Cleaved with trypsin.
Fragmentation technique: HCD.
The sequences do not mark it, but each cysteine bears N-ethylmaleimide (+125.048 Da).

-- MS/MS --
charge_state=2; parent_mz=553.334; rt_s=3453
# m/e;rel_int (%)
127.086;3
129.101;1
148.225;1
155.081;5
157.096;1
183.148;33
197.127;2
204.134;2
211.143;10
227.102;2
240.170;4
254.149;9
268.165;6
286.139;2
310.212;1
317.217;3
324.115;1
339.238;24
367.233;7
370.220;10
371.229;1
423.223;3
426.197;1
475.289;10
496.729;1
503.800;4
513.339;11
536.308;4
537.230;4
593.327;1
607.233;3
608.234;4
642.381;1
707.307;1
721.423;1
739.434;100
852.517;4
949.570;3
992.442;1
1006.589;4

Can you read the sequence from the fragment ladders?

Charge 2+ and m/z 553.334 put the neutral mass of the precursor at 1104.653 Da.

y ions: C-terminus first, starting mass water plus a proton (19.018):
y2 204.134: +185.116 = a gap that fits G + K (order open)
y3 317.217: +113.083 = L/I
y5 513.339: +196.122 = a gap that fits P + V (order open)
y6 642.381: +129.042 = E
y7 739.434: +97.053 = P
y8 852.517: +113.083 = L/I
y9 949.570: +97.053 = P
y10 1006.589: +57.019 = G
Subtract the last y ion from the whole peptide (MH+): 99.07 = V

We read the b series from the N-terminus, starting from a proton (1.007):
b(n) 157.096: +156.089 = a gap that fits R, or G + V (order open)
b(n) 254.149: +97.053 = P
b(n) 367.233: +113.084 = L/I
b(n) 593.327: +226.094 = a gap that fits E + P (order open)

These steps get as far as VGPLPE{196.122}L{185.116}, leaving the gaps open. L = Leu or Ile.

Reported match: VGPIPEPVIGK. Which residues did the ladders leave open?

Gap 196.122 -> PV (196.121)
Gap 185.116 -> GK (185.116)
The whole peptide comes to 1104.654 Da, against 1104.653 measured.

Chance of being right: 99%
Peak identities:
127.086 → GP-CO internal
129.101 → a2
155.081 → GP internal
157.096 → b2
183.148 → PI-CO internal
197.127 → PV internal
204.134 → y2
211.143 → PI internal
227.102 → PE internal
254.149 → b3
268.165 → GPI internal
310.212 → PVI internal
317.217 → y3
339.238 → a4
367.233 → b4
370.220 → y7++
423.223 → PEPV internal
475.289 → y9++
503.800 → y10++
513.339 → y5
536.308 → PEPVI internal
593.327 → b6
642.381 → y6
721.423 → y7-H2O
739.434 → y7
852.517 → y8
949.570 → y9
1006.589 → y10